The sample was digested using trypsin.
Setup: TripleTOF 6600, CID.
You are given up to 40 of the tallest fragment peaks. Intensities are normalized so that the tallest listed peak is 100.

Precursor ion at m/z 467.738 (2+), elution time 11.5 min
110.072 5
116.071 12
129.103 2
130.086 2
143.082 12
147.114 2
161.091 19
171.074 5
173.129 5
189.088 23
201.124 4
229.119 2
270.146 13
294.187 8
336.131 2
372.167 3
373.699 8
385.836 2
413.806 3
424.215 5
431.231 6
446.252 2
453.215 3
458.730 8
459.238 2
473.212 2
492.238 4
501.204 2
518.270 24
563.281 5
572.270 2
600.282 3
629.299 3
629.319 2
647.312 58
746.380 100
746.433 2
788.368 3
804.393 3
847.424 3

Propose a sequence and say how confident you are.
STVESHFK 0.99

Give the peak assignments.
110.072,H immonium
129.103,y1-H2O
130.086,y1-NH3
147.114,y1
161.091,a2
171.074,b2-H2O
173.129,internal-TV-CO
189.088,b2
201.124,internal-TV
229.119,internal-VE
270.146,b3-H2O
372.167,internal-SHF
373.699,y6(2+)
424.215,y7(2+)
458.730,precursor-H2O(2+)
501.204,internal-ESHF
518.270,y4
629.299,y5-H2O
647.312,y5
746.380,y6
788.368,b7
847.424,y7

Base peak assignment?
mz=746.380; ion=y6; description=the last 6 residues (VESHFK), charge 1+

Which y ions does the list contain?
y1, y4, y5, y6 and y7.

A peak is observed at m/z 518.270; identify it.
It is y4 at m/z 518.270: the last 4 residues (SHFK), charge 1+.

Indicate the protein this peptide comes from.
Peroxidase (G4B88_002222, A0A7J6FYU9), residues 47 to 54 (shared; other genes: 2).